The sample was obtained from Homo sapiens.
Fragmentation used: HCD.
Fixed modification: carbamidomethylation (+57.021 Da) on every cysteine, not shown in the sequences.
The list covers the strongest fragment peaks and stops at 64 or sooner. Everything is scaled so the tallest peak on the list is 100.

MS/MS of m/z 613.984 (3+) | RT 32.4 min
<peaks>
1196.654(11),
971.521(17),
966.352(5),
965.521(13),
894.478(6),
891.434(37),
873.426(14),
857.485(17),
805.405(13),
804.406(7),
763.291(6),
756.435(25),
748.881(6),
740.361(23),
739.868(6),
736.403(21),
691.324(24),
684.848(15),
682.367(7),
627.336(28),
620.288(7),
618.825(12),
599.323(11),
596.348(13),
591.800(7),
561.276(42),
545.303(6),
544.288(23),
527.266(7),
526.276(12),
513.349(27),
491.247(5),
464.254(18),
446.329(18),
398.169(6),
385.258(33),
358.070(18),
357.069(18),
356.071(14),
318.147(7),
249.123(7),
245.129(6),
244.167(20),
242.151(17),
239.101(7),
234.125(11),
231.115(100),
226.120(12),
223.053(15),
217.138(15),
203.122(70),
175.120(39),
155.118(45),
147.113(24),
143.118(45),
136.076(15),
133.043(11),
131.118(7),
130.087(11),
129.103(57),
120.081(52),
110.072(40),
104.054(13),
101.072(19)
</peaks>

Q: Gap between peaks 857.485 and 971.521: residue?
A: A gap of 114.036 fits asparagine (N), residue mass 114.043.

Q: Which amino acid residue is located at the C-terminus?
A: R, that is, arginine.

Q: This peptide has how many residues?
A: Length: 17 residues.

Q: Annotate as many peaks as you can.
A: 175.12 [y1], 385.26 [y3], 513.35 [y4], 756.44 [y7], 857.49 [y8], 971.52 [y9], 1196.65 [y11], 627.34 [y12²⁺], 684.85 [y13²⁺], 748.88 [y14²⁺], 805.41 [y15²⁺], 231.12 [b2], 618.83 [y12-NH3²⁺], 739.87 [y14-H2O²⁺], 740.36 [y14-NH3²⁺], 203.12 [a2], 398.17 [internal QDGP], 101.07 [Imm-Q], 104.05 [Imm-M]

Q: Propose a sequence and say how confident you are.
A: VMIQDGPQNTGADKPLR - 0.99

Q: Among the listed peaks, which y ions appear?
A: y1, y3, y4, y7, y8, y9, y11, y12, y13, y14 and y15.

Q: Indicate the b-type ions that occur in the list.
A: b2.

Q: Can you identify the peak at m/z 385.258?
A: m/z 385.258 = y3; the last 3 residues (PLR), charge 1+.